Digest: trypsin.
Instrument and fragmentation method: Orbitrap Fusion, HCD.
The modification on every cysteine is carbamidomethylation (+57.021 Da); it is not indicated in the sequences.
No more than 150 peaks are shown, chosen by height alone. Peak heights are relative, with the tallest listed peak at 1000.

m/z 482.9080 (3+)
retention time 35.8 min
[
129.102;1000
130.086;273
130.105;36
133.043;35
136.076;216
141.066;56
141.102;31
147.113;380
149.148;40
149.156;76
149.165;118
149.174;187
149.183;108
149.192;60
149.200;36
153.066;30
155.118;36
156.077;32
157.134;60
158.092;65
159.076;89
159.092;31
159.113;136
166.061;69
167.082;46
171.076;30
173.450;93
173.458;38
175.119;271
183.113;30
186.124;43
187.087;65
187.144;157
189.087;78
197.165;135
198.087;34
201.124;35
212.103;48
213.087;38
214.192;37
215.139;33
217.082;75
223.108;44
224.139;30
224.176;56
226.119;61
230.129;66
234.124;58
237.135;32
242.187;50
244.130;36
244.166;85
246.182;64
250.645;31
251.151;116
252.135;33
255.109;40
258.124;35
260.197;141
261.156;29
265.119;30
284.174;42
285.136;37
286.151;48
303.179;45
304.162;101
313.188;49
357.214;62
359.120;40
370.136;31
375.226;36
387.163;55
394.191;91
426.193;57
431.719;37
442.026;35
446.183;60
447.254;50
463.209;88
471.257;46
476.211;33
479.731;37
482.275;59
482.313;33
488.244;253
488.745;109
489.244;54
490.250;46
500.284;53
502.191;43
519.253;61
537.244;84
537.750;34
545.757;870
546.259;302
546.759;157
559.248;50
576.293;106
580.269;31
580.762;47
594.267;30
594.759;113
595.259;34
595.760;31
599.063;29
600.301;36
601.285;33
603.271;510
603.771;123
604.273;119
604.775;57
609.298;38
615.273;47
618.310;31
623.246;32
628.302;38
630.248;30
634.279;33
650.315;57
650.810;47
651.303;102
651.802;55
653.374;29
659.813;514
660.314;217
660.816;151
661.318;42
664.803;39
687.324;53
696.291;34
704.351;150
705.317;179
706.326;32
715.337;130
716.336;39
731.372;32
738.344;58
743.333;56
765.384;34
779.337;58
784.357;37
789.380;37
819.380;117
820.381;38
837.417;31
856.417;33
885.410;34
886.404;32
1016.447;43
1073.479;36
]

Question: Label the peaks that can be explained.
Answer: 133.043 -> imm C(cam), 158.092 -> y1-NH3, 175.119 -> y1, 214.192 -> a2, 224.176 -> b2-H2O, 242.187 -> b2, 286.151 -> y2-NH3, 303.179 -> y2, 357.214 -> b3, 387.163 -> int N(deam)DR, 446.183 -> y3-NH3, 463.209 -> y3, 479.731 -> y7-NH3^2+, 488.244 -> y7^2+, 488.745 -> y7^2+ isotope, 489.244 -> y7^2+ 2nd isotope, 502.191 -> int N(deam)DRD, 537.244 -> y8-NH3^2+, 537.750 -> y8-NH3^2+ isotope, 545.757 -> y8^2+, 546.259 -> y8^2+ isotope, 546.759 -> y8^2+ 2nd isotope, 576.293 -> y4, 594.267 -> y9-H2O^2+, 594.759 -> y9-NH3^2+, 595.259 -> y9-NH3^2+ isotope, 595.760 -> y9-NH3^2+ 2nd isotope, 603.271 -> y9^2+, 603.771 -> y9^2+ isotope, 604.273 -> y9^2+ 2nd isotope, 604.775 -> y9^2+ 3rd isotope, 651.303 -> y10-NH3^2+, 651.802 -> y10-NH3^2+ isotope, 659.813 -> y10^2+, 660.314 -> y10^2+ isotope, 660.816 -> y10^2+ 2nd isotope, 661.318 -> y10^2+ 3rd isotope, 687.324 -> y5-NH3, 704.351 -> y5, 819.380 -> y6, 820.381 -> y6 isotope, 1073.479 -> y8-NH3

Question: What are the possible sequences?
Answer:
1. KLN(deam)DRDQLCQR (confidence 99%)

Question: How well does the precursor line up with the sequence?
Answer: m/z calculated: 482.9088. Resulting error: -1.6 ppm.

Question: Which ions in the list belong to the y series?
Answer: y1, y2, y3, y4, y5, y6, y7, y8, y9 and y10.

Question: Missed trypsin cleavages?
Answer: Missed cleavage count: 2; located after K1 and R5.

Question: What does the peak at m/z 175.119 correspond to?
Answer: m/z 175.119, ion y1, the last residue (R), charge 1+.